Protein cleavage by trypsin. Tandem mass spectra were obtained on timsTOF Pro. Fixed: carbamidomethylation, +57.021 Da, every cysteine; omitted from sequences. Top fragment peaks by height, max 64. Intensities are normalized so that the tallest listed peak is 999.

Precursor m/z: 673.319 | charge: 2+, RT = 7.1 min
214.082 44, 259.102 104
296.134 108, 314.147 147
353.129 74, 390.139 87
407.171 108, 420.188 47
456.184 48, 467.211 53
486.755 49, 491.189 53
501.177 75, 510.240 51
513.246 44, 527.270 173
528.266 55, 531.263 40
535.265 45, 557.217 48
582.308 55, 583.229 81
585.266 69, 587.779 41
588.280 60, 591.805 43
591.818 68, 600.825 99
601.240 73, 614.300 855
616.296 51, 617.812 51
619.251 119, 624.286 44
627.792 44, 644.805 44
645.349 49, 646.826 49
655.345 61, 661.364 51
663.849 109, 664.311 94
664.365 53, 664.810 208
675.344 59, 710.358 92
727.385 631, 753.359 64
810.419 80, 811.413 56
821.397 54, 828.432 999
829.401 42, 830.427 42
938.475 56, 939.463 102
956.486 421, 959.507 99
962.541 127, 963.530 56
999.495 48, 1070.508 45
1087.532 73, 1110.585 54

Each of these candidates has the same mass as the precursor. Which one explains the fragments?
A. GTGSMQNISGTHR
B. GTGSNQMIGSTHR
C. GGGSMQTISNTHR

Final answer: C, GGGSMQTISNTHR. The b and y ion matches total 1 for A, 1 for B and 12 for C.

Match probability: 99%
Annotated peaks:
y4: 527.270
y5: 614.300
y6: 727.385
y7: 828.432
y8: 956.486
y9: 1087.532
y10^2+: 587.779
y11^2+: 616.296
y12^2+: 644.805
b4: 259.102
b5: 390.139
b7: 619.251
y4-NH3: 510.240
y6-NH3: 710.358
y7-H2O: 810.419
y7-NH3: 811.413
y8-H2O: 938.475
y8-NH3: 939.463
y9-NH3: 1070.508
y9-H2O^2+: 535.265
b6-NH3: 501.177
b7-H2O: 601.240
prec-H2O^2+: 664.311
prec-NH3^2+: 664.810